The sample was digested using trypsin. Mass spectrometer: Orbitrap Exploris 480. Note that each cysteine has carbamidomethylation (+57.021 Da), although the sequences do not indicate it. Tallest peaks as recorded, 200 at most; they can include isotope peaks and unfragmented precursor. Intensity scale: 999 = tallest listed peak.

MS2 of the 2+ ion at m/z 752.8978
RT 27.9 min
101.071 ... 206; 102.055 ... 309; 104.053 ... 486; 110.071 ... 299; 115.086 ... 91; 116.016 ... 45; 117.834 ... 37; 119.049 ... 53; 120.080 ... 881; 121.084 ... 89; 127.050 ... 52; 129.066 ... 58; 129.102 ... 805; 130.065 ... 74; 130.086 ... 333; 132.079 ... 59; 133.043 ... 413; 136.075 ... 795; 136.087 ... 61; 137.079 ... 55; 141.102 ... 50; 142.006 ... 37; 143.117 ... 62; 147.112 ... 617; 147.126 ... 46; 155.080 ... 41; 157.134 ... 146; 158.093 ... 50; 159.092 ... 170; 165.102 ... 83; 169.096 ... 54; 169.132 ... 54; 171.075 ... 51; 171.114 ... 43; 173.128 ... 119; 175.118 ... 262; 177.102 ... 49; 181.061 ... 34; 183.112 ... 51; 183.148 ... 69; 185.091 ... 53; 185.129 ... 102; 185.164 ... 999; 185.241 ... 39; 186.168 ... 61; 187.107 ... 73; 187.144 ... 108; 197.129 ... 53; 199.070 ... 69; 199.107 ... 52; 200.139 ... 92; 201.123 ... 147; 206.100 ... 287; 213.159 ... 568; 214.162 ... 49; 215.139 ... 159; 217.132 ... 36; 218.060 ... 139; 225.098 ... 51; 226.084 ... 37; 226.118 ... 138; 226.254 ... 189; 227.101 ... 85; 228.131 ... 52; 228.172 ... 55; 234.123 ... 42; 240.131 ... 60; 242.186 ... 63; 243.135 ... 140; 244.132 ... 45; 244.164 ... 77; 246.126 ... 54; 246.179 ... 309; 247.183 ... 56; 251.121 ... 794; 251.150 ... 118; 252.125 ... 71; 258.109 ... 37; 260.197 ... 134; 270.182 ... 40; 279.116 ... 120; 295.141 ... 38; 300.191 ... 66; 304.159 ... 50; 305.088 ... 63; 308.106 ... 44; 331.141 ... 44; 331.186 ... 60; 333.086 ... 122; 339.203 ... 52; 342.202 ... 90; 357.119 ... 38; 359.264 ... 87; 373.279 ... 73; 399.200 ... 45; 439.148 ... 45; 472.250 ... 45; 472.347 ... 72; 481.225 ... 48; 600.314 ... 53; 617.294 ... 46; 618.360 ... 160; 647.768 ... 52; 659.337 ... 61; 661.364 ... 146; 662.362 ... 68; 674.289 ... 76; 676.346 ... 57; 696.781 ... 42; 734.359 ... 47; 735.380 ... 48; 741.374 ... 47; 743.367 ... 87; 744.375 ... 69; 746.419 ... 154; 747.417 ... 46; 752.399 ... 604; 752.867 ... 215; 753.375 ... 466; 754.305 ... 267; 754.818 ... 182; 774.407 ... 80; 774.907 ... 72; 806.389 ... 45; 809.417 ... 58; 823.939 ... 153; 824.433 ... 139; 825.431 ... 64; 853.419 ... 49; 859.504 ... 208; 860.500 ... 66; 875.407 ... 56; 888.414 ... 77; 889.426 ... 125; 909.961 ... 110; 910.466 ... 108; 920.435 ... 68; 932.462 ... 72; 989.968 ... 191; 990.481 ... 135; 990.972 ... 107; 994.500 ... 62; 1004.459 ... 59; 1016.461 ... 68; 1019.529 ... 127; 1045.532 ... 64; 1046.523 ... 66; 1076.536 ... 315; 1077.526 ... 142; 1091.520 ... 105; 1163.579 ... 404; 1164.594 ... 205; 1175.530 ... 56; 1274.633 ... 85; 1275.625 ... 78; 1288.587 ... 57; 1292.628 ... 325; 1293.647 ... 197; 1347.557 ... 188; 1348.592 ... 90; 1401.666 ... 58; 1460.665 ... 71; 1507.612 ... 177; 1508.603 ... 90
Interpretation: VLESGCLQNMLLK (0.99)
PTMs: only the fixed ones; Molecular formula: C64H113N17O20S2; Bonds covered: 9 of 12; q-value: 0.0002
Annotated peaks: Imm-Q at 101.071 | Imm-E at 102.055 | Imm-M at 104.053 | y1-H2O at 129.102 | y1-NH3 at 130.086 | Imm-C(cam) at 133.043 | y1 at 147.112 | a2 at 185.164 | a2 isotope at 186.168 | b2 at 213.159 | b2 isotope at 214.162 | y2-H2O at 242.186 | y2 at 260.197 | internal-SGC at 305.088 | internal-GCL at 331.141 | b3 at 342.202 | y3 at 373.279 | y5 at 618.360 | y6 at 746.419 | y6 isotope at 747.417 | y7 at 859.504 | y7 isotope at 860.500 | y8 at 1019.529 | y10 at 1163.579 | y11 at 1292.628